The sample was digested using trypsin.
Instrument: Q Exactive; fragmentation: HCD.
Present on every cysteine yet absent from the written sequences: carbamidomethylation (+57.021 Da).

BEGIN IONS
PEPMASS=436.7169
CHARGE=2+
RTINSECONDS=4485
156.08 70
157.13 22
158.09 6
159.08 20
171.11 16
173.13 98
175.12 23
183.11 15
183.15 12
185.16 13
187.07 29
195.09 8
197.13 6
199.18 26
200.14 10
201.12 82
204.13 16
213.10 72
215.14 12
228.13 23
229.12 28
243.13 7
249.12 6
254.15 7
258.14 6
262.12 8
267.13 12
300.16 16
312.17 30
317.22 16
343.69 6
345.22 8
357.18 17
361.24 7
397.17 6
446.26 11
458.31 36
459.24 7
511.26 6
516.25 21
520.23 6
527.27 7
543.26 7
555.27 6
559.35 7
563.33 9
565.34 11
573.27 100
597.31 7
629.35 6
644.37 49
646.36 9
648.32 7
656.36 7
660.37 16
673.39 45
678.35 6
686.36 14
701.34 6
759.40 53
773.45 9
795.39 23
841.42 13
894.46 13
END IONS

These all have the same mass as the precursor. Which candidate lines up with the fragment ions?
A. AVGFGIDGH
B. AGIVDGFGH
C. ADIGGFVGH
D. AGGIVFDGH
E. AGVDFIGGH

C

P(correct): 99%
Peak labels: y(6) at 573.27, y(2) at 213.10, y(1) at 156.08, y(3) at 312.17, b(2) at 187.07, internal IGG at 228.13, a(2) at 159.08, b(4) at 357.18, b(3) at 300.16, y(7) at 686.36, y(2)-H2O at 195.09, internal GGF at 262.12, y(4) at 459.24, b(6)-H2O at 543.26, y(7)++ at 343.69